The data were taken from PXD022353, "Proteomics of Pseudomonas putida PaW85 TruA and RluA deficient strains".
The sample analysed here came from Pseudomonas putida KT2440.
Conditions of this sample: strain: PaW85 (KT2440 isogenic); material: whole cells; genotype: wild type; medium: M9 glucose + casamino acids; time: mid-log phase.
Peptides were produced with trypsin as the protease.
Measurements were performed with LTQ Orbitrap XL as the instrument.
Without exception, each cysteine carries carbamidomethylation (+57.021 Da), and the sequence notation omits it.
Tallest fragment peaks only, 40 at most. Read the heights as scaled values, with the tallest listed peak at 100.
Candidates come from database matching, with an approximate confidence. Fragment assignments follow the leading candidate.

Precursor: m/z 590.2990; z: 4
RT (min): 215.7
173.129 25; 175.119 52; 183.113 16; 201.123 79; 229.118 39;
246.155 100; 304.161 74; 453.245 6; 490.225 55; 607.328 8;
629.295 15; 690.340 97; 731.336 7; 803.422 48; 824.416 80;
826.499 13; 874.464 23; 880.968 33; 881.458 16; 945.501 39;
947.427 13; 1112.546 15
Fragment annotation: 175.12 y1, 246.16 y2, 490.23 y4, 690.34 y6, 803.42 y7, 874.46 y8, 945.50 y9, 201.12 b2, 731.34 b7, 183.11 b2-H2O, 173.13 a2, 229.12 int(VE), 453.25 int(PLNQ)
Peptide matches:
1. VTAWGSEMPLNQVAAITVEDAR, probability 90%
Modifications: none
Elemental formula: C102H164N28O34S
Theoretical neutral mass: 2357.1685 Da
From protein: Ribosome-recycling factor (frr, Q88MH7)
Taxon: Pseudomonas putida
Observed mass: 2357.167 Da
Order taken from the database: V1-T2, A3-E7, M8-V13, T17-V18, E19-D20